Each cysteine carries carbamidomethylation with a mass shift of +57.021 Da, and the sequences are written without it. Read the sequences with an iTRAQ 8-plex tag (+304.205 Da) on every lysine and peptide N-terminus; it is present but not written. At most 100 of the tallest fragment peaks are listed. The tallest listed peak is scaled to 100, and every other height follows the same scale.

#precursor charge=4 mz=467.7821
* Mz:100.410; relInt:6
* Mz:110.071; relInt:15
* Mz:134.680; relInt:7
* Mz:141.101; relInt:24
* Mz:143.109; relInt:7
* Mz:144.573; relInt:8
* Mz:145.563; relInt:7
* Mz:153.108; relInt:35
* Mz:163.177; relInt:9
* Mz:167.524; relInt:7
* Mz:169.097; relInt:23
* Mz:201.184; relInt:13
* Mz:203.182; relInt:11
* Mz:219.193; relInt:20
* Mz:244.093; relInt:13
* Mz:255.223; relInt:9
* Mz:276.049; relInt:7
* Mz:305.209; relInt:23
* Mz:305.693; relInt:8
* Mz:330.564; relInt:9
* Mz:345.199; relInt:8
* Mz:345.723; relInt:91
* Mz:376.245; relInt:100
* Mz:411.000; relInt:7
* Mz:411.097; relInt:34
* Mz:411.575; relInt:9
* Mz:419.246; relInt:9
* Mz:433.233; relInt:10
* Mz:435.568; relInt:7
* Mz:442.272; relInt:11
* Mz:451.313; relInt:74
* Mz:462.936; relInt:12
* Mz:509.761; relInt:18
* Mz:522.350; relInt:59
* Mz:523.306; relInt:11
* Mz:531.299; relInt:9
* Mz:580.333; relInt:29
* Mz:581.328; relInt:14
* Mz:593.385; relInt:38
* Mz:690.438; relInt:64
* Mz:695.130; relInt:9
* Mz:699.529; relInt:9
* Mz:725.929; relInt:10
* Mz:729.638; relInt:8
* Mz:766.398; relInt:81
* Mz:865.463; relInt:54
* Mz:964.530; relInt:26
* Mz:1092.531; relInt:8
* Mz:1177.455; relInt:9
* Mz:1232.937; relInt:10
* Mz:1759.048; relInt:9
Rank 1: AFGADVVLTPAAK
Assignment confidence: 99%
Monoisotopic mass: 1867.1029 Da
Precursor error: -1.9 ppm
Cleavages seen: 9 of 12
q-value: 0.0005
Organism: Phaeodactylum tricornutum
Neutral mass: 1867.099 Da
Matched peaks:
376.25  b_1
345.72  y_4^2+
766.40  b_5
451.31  y_1
690.44  y_4
522.35  y_2
865.46  b_6
593.39  y_3
580.33  b_3
964.53  b_7
141.10  internal-PA-CO
305.21  whole tag
169.10  internal-PA

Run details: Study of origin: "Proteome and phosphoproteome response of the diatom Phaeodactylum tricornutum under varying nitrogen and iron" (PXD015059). Sample origin: Phaeodactylum tricornutum. Conditions of this sample: material: cells. Protease: trypsin. Instrument used: LTQ Orbitrap Velos.